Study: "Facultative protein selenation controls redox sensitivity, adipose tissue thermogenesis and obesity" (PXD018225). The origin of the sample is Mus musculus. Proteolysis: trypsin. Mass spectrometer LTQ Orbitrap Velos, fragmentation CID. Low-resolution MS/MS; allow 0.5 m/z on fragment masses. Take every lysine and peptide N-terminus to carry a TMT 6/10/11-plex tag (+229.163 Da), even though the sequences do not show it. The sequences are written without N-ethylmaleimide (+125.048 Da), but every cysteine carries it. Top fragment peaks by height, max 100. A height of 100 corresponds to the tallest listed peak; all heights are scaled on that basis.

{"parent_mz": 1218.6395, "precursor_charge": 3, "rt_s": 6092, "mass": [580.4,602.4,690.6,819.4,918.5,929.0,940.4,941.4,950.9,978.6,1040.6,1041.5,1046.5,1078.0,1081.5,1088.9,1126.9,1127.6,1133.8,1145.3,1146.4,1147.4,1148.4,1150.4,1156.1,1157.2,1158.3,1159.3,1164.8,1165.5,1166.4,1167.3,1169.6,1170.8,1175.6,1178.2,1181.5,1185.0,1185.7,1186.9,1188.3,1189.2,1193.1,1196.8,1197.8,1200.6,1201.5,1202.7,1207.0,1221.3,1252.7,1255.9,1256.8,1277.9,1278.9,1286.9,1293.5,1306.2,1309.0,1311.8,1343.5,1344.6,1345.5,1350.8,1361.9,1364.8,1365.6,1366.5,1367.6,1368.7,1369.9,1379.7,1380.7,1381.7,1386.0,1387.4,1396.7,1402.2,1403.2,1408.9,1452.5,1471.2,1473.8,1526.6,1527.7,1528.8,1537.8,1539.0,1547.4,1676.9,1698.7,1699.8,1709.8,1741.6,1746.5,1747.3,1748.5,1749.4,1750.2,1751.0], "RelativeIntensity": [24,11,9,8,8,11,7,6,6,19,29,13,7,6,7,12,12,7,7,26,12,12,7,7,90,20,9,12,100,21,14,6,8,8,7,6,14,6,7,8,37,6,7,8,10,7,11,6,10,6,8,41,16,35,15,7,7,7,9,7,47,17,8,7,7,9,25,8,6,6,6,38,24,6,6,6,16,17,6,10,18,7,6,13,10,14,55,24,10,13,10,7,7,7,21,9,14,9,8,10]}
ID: ASNTSEVYFDGVKVPSENVLGEVGDGFK with a sodium ion in place of a proton (+21.982 Da); the site is not settled (fairly confident, 90%)
From protein: Very long-chain specific acyl-CoA dehydrogenase, mitochondrial (Acadvl, P50544)
Organism: Mus musculus
Neutral mass: 3652.897 Da
Peaks accounted for: 580.4 is y3 | 819.4 is b6 | 918.5 is b7 | 929.0 is b13^2 | 978.6 is b14^2 | 1081.5 is b8 | 1127.6 is y17^2 | 1156.1 is y18^2 | 1252.7 is b19^2 | 1309.0 is b20^2 | 1343.5 is b10 | 1344.6 is b10 M+1 | 1368.7 is y21^2 | 1402.2 is b22^2 | 1526.6 is y24^2 | 1528.8 is b25-H2O^2 | 1537.8 is b25^2 | 1698.7 is y14 | 1699.8 is y14 M+1